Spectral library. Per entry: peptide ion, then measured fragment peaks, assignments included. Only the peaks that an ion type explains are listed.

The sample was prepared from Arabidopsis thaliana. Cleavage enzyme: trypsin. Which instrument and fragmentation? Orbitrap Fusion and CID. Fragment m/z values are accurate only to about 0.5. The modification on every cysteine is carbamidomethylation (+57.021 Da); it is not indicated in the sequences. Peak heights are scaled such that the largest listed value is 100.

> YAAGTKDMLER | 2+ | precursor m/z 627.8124
400.15 3 y3-NH3
510.74 12 y9 2+
548.32 11 y4
574.22 9 b6-H2O
575.34 100 b6-NH3
618.90 33 parent-H2O 2+
663.23 5 y5
707.33 4 b7
892.58 3 y7
949.57 8 y8
1020.54 3 y9
ID confidence: 99%

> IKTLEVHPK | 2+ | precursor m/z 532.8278
242.15 11 b2
343.23 3 b3
476.69 14 y8 2+
480.28 100 y4
523.81 31 parent-H2O 2+
609.31 5 y5
722.31 6 y6
805.48 5 y7-H2O
806.58 3 y7-H2O isotope
823.52 32 y7
ID confidence: 99%

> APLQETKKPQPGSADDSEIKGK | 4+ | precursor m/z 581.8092
331.17 60 y6 2+
388.76 47 y7 2+
445.22 53 y4
446.11 21 y4 isotope
477.19 100 y14 3+
525.23 84 y10 2+
602.30 53 y12 2+
681.80 47 b13 2+ or y19 3+
719.49 86 y20 3+
774.90 43 b15 2+
832.86 91 b16 2+
ID confidence: 99%